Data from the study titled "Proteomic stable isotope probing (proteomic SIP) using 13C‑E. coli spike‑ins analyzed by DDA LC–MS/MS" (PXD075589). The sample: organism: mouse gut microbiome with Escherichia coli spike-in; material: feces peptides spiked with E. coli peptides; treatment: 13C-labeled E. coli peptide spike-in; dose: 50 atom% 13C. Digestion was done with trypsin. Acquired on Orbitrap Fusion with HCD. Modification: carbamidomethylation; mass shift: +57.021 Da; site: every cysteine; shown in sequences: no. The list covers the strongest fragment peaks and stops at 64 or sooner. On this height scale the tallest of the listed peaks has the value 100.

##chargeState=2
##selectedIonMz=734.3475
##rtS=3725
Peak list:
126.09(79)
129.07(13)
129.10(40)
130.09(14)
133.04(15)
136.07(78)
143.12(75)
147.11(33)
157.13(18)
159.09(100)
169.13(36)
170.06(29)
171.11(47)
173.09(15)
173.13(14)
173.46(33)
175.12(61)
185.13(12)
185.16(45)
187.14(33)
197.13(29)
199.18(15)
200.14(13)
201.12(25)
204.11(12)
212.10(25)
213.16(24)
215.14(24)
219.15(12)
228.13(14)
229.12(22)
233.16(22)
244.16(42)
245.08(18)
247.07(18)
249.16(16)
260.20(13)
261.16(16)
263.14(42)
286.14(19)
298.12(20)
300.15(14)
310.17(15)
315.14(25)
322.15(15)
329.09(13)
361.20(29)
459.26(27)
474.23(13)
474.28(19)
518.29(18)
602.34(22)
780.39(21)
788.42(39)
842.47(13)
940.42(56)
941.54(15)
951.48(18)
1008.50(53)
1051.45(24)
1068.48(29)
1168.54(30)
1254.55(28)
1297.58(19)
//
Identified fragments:
y1: 175.12
y2: 361.20
y3: 474.28
y4: 602.34
y5: 788.42
y6: 951.48
y7: 1008.50
y8: 1168.54
y9: 1297.58
b2: 171.11
b3: 300.15
a2: 143.12
C(cam) immonium: 133.04
Y immonium: 136.07
W immonium: 159.09
Best match: AVECGYWQLWR (0.75)
Precursor neutral mass: 1466.680 Da